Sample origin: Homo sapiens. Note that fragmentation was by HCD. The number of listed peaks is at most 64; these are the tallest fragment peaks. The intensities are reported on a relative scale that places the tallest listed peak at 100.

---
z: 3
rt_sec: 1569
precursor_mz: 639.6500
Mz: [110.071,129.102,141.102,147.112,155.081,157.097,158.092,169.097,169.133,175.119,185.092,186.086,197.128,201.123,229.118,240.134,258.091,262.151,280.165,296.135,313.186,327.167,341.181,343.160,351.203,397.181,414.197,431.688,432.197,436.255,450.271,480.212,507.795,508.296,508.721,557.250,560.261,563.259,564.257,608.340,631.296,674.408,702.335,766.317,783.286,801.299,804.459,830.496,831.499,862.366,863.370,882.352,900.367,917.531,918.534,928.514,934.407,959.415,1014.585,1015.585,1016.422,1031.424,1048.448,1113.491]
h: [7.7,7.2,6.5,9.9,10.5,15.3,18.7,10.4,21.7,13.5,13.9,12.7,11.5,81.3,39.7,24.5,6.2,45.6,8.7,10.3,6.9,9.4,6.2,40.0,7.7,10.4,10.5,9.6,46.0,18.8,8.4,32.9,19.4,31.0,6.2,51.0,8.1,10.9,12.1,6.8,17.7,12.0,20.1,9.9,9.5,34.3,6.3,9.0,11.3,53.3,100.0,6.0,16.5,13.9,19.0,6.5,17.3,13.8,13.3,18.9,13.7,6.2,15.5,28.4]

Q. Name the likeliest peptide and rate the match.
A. PVPAAPLSAPGPC(cam)AAQPC(cam)R (confidence 0.90)

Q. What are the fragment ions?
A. 158.092 is y_1-NH3, 169.133 is a_2, 175.119 is y_1, 197.128 is b_2, 240.134 is int. PAA, 343.160 is y_6-NH3²⁺, 431.688 is y_7²⁺, 432.197 is y_3, 436.255 is b_5, 450.271 is int. PAAPL, 480.212 is y_8²⁺, 508.721 is y_9²⁺, 557.250 is y_10²⁺, 560.261 is y_4, 631.296 is y_5, 702.335 is y_6, 804.459 is b_9, 862.366 is y_7, 959.415 is y_8, 1113.491 is y_10
Probable second peptide in the scan: ASHTSDSDVPSGVTEVVVK [z=3] - 147.112 is y_1, 296.135 is b_3, 397.181 is b_4, 674.408 is y_6, 801.299 is b_8, 830.496 is y_8, 900.367 is b_9, 917.531 is y_9, 1014.585 is y_10